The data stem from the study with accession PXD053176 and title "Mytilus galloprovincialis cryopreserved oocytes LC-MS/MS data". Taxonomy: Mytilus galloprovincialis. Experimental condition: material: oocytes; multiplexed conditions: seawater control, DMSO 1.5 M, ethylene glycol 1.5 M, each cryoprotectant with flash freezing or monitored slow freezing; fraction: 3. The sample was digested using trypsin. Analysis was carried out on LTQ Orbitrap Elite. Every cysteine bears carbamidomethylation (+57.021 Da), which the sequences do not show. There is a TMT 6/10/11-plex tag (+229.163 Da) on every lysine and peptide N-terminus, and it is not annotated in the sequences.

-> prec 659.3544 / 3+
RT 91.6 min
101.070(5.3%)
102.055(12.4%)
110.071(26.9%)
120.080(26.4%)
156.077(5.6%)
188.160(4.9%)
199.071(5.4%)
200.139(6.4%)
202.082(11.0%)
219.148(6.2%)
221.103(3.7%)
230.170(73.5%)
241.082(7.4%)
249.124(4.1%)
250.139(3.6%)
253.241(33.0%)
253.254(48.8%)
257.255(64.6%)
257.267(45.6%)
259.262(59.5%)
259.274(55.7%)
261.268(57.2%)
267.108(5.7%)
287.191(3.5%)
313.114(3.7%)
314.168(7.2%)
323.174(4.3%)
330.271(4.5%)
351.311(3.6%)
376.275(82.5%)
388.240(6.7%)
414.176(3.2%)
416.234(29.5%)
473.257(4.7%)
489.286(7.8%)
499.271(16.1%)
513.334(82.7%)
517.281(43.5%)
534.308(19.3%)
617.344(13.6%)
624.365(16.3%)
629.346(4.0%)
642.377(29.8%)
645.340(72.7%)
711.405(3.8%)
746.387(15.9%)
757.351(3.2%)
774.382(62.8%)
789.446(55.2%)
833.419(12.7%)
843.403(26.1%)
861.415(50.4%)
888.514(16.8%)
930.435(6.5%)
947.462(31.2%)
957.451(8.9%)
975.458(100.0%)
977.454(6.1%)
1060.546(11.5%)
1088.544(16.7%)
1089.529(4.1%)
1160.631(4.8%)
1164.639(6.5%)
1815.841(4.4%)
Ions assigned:
ion	m/z
Q immonium	101.070
E immonium	102.055
H immonium	110.071
F immonium	120.080
internal-SN	202.082
tag ion	230.170
internal-EH	267.108
b1	287.191
y1	376.275
a2	388.240
internal-FEH	414.176
b2	416.234
a3	489.286
b3-H2O	499.271
y2	513.334
b3	517.281
a4	617.344
y3-H2O	624.365
y3	642.377
b4	645.340
a5	746.387
b5-NH3	757.351
b5	774.382
y4	789.446
a6	833.419
b6-H2O	843.403
b6	861.415
y5	888.514
a7	947.462
b7-H2O	957.451
b7	975.458
a8	1060.546
b8	1088.544
Match: GETQESNLVFEHK
Confidence: 99%
Monoisotopic mass: 1975.0417 Da | Precursor error: -0.1 ppm | Bond coverage: 12 of 12 | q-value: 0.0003 | Measured neutral mass: 1975.041 Da | Stretches of unproven order: none